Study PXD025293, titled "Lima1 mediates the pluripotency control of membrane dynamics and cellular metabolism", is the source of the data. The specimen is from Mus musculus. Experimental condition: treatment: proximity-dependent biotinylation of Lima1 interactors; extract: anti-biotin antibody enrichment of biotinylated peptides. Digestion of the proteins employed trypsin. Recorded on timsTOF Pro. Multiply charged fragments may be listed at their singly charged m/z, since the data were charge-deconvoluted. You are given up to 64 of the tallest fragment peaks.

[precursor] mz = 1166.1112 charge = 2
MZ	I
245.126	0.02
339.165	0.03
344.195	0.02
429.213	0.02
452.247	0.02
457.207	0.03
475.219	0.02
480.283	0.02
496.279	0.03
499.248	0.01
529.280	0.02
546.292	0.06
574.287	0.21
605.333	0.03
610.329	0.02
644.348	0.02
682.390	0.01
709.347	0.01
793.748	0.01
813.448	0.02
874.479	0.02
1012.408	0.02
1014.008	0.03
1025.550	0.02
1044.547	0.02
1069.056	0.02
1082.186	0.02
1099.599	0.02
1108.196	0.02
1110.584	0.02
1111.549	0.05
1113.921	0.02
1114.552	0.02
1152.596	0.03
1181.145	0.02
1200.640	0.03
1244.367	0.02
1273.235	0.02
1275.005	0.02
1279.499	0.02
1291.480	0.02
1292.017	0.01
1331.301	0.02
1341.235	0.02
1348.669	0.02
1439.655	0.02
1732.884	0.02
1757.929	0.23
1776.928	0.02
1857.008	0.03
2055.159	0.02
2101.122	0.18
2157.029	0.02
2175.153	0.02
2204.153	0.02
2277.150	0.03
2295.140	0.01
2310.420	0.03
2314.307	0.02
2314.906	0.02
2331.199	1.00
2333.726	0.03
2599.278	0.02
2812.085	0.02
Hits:
  ETPFVPIGM(ox)AGFAAIVAYGLYK, 60%
Measured neutral mass: 2330.208 Da
What each peak is:
m/z 344.195: internal PFV
m/z 457.207: b4-H2O
m/z 475.219: b4
m/z 480.283: y4
m/z 546.292: a5
m/z 574.287: b5
m/z 813.448: y7
m/z 1757.929: y17
m/z 1857.008: y18
m/z 2101.122: y20
m/z 2331.199: precursor